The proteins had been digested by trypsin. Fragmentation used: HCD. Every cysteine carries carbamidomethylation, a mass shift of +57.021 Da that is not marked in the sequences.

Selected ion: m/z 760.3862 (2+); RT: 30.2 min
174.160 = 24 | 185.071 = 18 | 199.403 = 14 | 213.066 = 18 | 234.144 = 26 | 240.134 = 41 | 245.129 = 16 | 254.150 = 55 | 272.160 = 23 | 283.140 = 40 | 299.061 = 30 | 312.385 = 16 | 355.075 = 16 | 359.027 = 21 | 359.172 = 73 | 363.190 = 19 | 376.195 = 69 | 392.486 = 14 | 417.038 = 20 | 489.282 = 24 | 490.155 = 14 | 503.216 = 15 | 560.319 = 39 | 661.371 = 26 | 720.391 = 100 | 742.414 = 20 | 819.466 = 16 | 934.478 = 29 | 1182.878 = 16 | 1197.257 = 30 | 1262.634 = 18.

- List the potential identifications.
  - EKNDVDVPFIESK (very strong)

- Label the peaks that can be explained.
  234.144,y2
363.190,y3
720.391,y6
819.466,y7
934.478,y8
1262.634,y11
240.134,b2-H2O

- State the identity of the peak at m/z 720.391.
  Ion y6 is the peak at m/z 720.391: the last 6 residues (PFIESK), charge 1+.